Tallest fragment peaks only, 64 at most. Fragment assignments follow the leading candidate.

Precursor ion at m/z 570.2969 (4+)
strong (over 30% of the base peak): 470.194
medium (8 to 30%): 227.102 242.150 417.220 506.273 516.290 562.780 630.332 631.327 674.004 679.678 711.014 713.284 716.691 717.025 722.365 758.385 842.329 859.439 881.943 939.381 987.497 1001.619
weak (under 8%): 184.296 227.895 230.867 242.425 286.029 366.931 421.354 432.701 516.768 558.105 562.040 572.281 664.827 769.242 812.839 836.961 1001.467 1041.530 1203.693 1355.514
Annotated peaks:
mz,ion
417.220,y3 +QNR
516.290,y4 +V
630.332,y5 +N
758.385,y6 +Q
859.439,y7 +T
987.497,y8 +Q
562.780,y9(2+) +H
679.678,y16(3+)
722.365,y17(3+) +Q
242.150,b2 +LQ
881.943,b14(2+)
Candidate peptides:
- LQEQREELKHQTQNVQNR, 99%
Modifications: none
Monoisotopic mass: 2277.1574 Da
Intensity explained: 28%
Protein: Ribonuclease Y (rny, Q8KEF5)
Taxon: Chlorobaculum tepidum
Neutral mass: 2277.158 Da

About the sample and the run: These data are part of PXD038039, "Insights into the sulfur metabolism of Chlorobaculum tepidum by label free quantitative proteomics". organism=Chlorobaculum tepidum TLS. Recorded for this sample: material: whole cell lysate; time: 20 hours post incubation. Digestion protease: trypsin. Fragmentation: HCD.